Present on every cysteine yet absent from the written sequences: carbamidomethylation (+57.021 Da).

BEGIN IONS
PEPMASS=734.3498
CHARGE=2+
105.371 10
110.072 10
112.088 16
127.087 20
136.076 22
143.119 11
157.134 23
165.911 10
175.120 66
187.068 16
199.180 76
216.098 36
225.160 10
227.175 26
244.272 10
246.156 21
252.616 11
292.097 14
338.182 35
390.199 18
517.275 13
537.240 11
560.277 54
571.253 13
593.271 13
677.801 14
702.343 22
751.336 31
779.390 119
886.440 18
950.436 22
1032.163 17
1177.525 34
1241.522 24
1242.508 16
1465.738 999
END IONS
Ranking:
1. LIGSM(ox)AQSM(ox)NLDR (very likely)
Mods: oxidation on M5 and oxidation on M9; Chemical formula: C58H102N18O22S2; Error: -0.5 ppm; Bond coverage: 6 of 12; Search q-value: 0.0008; Organism: Pseudomonas aeruginosa
Annotation:
imm. R-NH3: 112.088
y1: 175.120
a2: 199.180
b2: 227.175
y4: 517.275
y12^2+: 677.801
y6: 751.336
y8-CH4SO: 886.440
y8: 950.436
y11-CH4SO: 1177.525
y11: 1241.522

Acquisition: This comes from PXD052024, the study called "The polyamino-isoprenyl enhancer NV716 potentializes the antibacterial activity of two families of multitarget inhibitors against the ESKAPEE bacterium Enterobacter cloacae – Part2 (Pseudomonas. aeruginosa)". organism=Pseudomonas aeruginosa BWHPSA046. Protease for the digest: trypsin. For these measurements the instrument was Q Exactive Plus. Multiply charged fragments may be listed at their singly charged m/z, since the data were charge-deconvoluted.